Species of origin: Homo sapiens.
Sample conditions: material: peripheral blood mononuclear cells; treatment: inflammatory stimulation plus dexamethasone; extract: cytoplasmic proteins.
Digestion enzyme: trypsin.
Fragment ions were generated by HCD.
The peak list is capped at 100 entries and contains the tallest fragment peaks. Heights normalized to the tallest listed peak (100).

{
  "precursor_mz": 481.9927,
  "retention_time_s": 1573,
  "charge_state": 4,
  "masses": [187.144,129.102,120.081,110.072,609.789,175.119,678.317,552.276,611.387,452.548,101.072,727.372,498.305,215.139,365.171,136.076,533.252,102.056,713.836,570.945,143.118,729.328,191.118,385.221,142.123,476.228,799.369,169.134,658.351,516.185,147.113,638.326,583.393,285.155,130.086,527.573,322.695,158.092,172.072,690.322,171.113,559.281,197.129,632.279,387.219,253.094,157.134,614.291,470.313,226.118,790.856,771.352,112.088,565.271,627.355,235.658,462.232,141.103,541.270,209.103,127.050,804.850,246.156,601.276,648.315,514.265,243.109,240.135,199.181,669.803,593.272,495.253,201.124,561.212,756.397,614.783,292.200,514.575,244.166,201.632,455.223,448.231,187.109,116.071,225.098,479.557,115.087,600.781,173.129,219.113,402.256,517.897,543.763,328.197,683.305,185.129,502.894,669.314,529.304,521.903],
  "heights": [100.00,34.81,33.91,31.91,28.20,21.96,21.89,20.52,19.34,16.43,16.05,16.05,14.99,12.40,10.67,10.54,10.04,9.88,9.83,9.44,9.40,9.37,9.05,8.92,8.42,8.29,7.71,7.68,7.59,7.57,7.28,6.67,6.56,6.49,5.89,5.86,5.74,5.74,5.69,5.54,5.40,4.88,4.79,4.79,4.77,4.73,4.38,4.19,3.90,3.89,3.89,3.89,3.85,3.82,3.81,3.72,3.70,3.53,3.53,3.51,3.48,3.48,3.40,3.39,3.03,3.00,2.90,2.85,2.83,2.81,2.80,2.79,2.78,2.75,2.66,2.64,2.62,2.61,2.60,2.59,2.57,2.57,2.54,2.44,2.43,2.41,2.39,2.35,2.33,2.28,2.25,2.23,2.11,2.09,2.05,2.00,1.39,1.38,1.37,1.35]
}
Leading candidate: TILGNAHDNSEELERAR (near certain, 99%)
PTMs: none; Elemental formula: C78H129N27O30; Calculated monoisotopic mass: 1923.9399 Da; Protein match: Serine/threonine-protein phosphatase 6 regulatory ankyrin repeat subunit B (ANKRD44, Q8N8A2); Position in protein: 488-504; Organism: Homo sapiens; Order not fixed by the main ion series: T1-I2, G4-N5, S10-E11, L13-E14
Fragment ions: 175.12 [y1]; 246.16 [y2]; 402.26 [y3]; 201.63 [y3^2+]; 322.70 [y5^2+]; 387.22 [y6^2+]; 495.25 [y8^2+]; 552.28 [y9^2+]; 609.79 [y10^2+]; 678.32 [y11^2+]; 452.55 [y11^3+]; 713.84 [y12^2+]; 476.23 [y12^3+]; 799.37 [y14^2+]; 533.25 [y14^3+]; 570.95 [y15^3+]; 215.14 [b2]; 158.09 [y1-NH3]; 627.36 [y5-NH3]; 756.40 [y6-NH3]; 543.76 [y9-NH3^2+]; 600.78 [y10-H2O^2+]; 601.28 [y10-NH3^2+]; 669.31 [y11-H2O^2+]; 669.80 [y11-NH3^2+]; 790.86 [y14-NH3^2+]; 197.13 [b2-H2O]; 632.28 [b12-H2O^2+]; 187.14 [a2]; 143.12 [internal-LG-CO]; 171.11 [internal-LG]; 172.07 [internal-GN]; 209.10 [internal-AH]; 225.10 [internal-HD-CO]; 243.11 [internal-GNA]; 253.09 [internal-HD]; 285.16 [internal-LGN]; 102.06 [Imm-E]; 110.07 [Imm-H]; 112.09 [Imm-R-NH3]